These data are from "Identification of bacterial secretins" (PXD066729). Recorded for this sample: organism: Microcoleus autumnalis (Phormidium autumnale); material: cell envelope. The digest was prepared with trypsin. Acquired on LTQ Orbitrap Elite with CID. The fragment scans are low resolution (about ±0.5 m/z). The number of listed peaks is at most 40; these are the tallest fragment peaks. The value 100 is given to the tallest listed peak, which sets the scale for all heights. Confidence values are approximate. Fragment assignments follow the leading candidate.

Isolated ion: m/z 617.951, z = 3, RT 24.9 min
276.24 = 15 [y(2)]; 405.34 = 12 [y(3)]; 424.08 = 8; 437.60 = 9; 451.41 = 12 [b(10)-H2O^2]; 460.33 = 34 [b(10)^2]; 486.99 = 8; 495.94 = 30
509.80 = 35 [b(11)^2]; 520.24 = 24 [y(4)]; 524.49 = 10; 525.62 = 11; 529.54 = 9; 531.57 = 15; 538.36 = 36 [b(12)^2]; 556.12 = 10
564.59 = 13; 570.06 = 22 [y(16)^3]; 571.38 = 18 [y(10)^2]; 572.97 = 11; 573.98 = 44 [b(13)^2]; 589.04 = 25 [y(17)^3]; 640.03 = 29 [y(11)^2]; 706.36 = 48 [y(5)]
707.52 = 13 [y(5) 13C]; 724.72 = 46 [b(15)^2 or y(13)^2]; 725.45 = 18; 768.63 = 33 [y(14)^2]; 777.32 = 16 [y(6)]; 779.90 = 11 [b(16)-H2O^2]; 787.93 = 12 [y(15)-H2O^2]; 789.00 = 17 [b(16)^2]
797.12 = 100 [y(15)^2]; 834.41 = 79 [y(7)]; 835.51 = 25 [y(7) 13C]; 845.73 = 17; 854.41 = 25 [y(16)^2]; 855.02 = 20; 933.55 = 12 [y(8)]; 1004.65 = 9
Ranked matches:
1) SGDGSGLHHAVGAWDETR, probability 99%
Elemental formula: C77H114N26O28
Intensity explained: 79%
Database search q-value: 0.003
Peptide ends: one end was not made by the enzyme